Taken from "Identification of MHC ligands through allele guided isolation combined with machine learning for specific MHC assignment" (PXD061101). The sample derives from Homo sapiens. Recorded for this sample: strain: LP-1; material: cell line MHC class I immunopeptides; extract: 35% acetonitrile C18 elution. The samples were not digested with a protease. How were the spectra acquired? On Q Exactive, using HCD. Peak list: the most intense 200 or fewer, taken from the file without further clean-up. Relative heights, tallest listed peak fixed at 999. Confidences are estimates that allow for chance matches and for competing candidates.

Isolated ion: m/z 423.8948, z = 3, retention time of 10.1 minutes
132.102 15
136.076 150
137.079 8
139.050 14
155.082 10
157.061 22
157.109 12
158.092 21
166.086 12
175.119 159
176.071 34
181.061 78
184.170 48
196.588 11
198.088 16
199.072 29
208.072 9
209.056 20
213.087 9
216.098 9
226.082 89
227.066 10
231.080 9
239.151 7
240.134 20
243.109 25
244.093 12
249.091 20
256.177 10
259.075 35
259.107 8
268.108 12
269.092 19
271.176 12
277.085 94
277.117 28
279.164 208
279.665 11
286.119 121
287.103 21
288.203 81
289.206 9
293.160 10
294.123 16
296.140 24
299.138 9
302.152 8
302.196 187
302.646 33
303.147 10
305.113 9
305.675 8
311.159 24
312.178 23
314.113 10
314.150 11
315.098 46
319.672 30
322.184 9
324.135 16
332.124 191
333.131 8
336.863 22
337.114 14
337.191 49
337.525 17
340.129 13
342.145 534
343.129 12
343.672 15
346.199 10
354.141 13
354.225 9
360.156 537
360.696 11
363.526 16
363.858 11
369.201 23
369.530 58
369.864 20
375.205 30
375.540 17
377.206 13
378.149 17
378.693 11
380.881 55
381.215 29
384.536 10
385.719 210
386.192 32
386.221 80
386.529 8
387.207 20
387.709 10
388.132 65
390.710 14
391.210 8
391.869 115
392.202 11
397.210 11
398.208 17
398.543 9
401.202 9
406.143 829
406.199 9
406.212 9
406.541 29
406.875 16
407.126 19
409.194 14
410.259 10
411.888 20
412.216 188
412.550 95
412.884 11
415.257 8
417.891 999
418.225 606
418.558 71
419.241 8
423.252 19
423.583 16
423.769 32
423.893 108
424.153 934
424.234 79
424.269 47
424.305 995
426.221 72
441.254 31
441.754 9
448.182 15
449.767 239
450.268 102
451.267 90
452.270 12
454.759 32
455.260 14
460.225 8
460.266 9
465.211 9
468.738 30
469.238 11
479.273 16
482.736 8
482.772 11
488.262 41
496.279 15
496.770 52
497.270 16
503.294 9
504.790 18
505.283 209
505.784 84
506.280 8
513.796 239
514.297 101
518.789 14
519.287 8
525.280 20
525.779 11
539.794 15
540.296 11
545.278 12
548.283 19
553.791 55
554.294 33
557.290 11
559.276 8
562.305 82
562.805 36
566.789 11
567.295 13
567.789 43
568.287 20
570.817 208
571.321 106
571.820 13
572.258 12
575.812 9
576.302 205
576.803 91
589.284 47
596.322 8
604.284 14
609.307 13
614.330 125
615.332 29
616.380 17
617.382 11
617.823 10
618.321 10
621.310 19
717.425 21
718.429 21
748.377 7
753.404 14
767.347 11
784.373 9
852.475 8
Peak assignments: 175.12 [y1 +R] | 288.20 [y2 +L] | 614.33 [y4 +YY] | 385.72 [y5++ +R] | 449.77 [y6++ +K] | 513.80 [y7++ +Q] | 570.82 [y8++ +N] | 380.88 [y8+++] | 244.09 [b2 +EN] | 548.28 [b8++] | 157.11 [y1-H2O] | 158.09 [y1-NH3] | 271.18 [y2-NH3] | 596.32 [y4-H2O] | 753.40 [y5-NH3] | 377.21 [y5-NH3++] | 441.25 [y6-NH3++] | 505.28 [y7-NH3++] | 562.31 [y8-NH3++] | 226.08 [b2-H2O] | 227.07 [b2-NH3] | 354.14 [b3-H2O] | 319.67 [b5-H2O++] | 401.20 [b6-H2O++] | 482.74 [b7-H2O++] | 216.10 [a2] | 417.89 [precursor-H2O+++] | 423.89 [precursor+++] | 136.08 [imm. Y] | 137.08 [imm. Y iso1] | 289.21 [y2 iso1] | 381.22 [y8+++ iso1] | 386.22 [y5++ iso1] | 418.23 [precursor-H2O+++ iso1] | 418.56 [precursor-H2O+++ iso2] | 441.75 [y6-NH3++ iso1] | 450.27 [y6++ iso1] | 505.78 [y7-NH3++ iso1] | 514.30 [y7++ iso1] | 562.81 [y8-NH3++ iso1] | 571.32 [y8++ iso1] | 571.82 [y8++ iso2] | 615.33 [y4 iso1]
Candidates: {"ENQKRYYLR": "firm"}
Elemental formula: C56H88N18O16
Mass error: +0.0 ppm
Matched intensity: 36%
Precursor neutral mass: 1268.663 Da
Residues whose order the peaks leave open: none